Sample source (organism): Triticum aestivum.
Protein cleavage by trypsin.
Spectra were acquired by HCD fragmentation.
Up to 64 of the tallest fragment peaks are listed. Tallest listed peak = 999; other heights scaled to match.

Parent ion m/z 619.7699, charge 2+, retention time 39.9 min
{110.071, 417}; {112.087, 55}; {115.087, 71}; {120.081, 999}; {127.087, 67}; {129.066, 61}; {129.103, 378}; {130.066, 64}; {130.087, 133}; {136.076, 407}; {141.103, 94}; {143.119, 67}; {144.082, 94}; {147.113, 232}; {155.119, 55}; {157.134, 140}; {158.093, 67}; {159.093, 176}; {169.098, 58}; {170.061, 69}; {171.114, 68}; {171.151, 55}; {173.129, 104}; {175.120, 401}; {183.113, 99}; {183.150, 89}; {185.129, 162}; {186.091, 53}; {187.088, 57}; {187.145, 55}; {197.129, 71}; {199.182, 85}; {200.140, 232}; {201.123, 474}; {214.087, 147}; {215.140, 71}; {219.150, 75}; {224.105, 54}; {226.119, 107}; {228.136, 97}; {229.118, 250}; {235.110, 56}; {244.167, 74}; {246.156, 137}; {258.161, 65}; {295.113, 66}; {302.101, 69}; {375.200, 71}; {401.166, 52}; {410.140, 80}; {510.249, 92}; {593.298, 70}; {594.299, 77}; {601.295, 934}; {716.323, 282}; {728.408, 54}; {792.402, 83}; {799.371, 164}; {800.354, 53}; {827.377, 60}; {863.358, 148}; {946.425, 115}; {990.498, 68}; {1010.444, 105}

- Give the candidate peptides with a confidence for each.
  {"DLFM[Oxidation]DPEEAR": 0.99}

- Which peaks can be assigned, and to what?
  112.087 (R-NH3 immonium), 120.081 (F immonium), 158.093 (y1-NH3), 175.120 (y1), 201.123 (a2), 229.118 (b2), 246.156 (y2), 295.113 (internal-FM[Oxidation]), 375.200 (y3), 410.140 (internal-FM[Oxidation]D), 601.295 (y5), 716.323 (y6), 863.358 (y7), 946.425 (y8-CH4SO)

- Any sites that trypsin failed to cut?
  No missed sites.